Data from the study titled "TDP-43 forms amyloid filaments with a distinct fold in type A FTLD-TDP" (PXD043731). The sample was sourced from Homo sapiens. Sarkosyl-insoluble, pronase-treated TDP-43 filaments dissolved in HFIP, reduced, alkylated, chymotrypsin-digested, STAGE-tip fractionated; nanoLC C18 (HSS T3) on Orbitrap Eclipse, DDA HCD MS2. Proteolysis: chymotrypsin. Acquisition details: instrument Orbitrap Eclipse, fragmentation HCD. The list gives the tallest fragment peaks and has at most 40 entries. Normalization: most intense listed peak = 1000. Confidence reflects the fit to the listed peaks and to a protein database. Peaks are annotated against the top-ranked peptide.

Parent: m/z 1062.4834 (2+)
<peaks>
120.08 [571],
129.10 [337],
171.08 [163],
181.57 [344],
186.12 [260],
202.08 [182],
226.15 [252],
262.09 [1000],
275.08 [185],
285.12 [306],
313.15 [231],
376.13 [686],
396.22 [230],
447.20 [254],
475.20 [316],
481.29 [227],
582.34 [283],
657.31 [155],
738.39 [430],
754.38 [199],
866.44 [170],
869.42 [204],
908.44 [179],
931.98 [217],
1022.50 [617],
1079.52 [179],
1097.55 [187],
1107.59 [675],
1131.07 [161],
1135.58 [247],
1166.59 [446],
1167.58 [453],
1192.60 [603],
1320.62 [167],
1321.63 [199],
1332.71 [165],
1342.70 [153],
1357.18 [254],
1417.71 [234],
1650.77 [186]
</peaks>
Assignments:
- b2, 262.09
- b3, 376.13
- immonium F, 120.08
- b4, 475.20
- a4, 447.20
- y2, 313.15
- y11 M+1, 1321.63
- y11, 1320.62
- b6-H2O, 657.31
Candidate sequences:
  TC(+57.02)NVSLEYEKTEVNSGFF (very likely)
Monoisotopic mass: 2122.9517 Da; Matched intensity: 29%; Backbone bonds with an ion: 5 of 17; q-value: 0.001; Stretches of unproven order: T1-C2, S5-E7, Y8-G16